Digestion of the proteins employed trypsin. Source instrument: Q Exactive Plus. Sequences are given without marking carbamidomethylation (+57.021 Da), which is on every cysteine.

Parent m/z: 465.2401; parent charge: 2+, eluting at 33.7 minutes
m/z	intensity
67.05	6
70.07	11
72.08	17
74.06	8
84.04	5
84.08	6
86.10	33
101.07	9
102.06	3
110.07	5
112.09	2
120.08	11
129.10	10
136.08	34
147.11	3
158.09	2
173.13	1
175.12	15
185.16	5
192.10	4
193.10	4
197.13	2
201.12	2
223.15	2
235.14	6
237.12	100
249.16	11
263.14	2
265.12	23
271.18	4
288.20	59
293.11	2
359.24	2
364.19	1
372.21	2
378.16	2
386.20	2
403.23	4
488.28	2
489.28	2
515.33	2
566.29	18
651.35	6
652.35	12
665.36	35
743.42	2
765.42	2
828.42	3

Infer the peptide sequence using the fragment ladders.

The precursor at m/z 465.2401 with charge 2+ has a neutral mass of 928.466 Da.

y series (read from the C-terminus; start 19.018, water plus a proton):
y1 175.12: +156.10 = R
y2 288.20: +113.08 = L/I
y3 403.23: +115.03 = D
y4 566.29: +163.06 = Y
y5 665.36: +99.07 = V
y6 828.42: +163.06 = Y
Taking the last y ion from MH+ leaves 101.05 = T

b-ion series, N-terminus onward, starting at 1.007 (a proton):
b2 265.12: +264.11 = a gap, perhaps T + Y
b3 364.19: +99.07 = V

The peptide TYVYDLR is the match, with a theoretical mass of 928.465 Da. Caveat: nothing in these steps tells L from I.

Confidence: 0.99
Ions assigned:
72.08 V immonium
74.06 a(1)
86.10 L/I immonium
112.09 R-17 immonium
136.08 Y immonium
158.09 y(1)-17
175.12 y(1)
235.14 internal YV-28
237.12 a(2)
263.14 internal YV
265.12 b(2)
271.18 y(2)-17
288.20 y(2)
364.19 b(3)
378.16 internal VYD
386.20 y(3)-17
403.23 y(3)
566.29 y(4)
665.36 y(5)
828.42 y(6)